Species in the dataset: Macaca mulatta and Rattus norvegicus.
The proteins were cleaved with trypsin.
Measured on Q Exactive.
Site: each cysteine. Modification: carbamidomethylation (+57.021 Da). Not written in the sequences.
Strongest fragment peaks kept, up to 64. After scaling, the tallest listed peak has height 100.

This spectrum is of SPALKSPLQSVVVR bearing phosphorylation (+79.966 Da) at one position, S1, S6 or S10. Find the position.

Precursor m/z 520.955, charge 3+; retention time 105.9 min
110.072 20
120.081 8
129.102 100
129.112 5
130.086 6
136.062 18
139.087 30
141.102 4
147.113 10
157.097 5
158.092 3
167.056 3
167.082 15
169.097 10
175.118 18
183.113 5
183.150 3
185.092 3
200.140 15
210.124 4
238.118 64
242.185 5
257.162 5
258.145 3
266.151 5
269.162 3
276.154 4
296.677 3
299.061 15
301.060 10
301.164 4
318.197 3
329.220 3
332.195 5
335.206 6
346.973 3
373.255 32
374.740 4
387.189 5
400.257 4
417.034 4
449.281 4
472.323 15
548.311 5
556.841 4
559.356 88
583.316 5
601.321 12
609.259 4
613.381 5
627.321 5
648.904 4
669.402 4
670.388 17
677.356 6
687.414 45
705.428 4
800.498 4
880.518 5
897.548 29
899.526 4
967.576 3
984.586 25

When tested against y11++ at 613.381, y12++ at 648.904 and y9 at 984.586, the placement at S1 holds and the placement at S6 does not. Ion(s) y5 at 559.356, y6 at 687.414 and y8 at 897.548: match for S1, no match for S10. So it is S1: S[Phospho]PALKSPLQSVVVR.

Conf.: very high
Peak labels:
* 175.118 = y1
* 373.255 = y3
* 472.323 = y4
* 559.356 = y5
* 687.414 = y6
* 800.498 = y7
* 897.548 = y8
* 449.281 = y8++
* 984.586 = y9
* 556.841 = y10++
* 613.381 = y11++
* 648.904 = y12++
* 158.092 = y1-NH3
* 257.162 = y2-NH3
* 669.402 = y6-H2O
* 670.388 = y6-NH3
* 335.206 = y6-H2O++
* 880.518 = y8-NH3
* 167.082 = b2-H3PO4
* 238.118 = b3-H3PO4
* 332.195 = b7-H3PO4++
* 141.102 = int(PA-CO)
* 157.097 = int(SP-CO)
* 169.097 = int(PA)
* 185.092 = int(SP)
* 242.185 = int(LK)
* 329.220 = int(LKS)
* 400.257 = int(ALKS)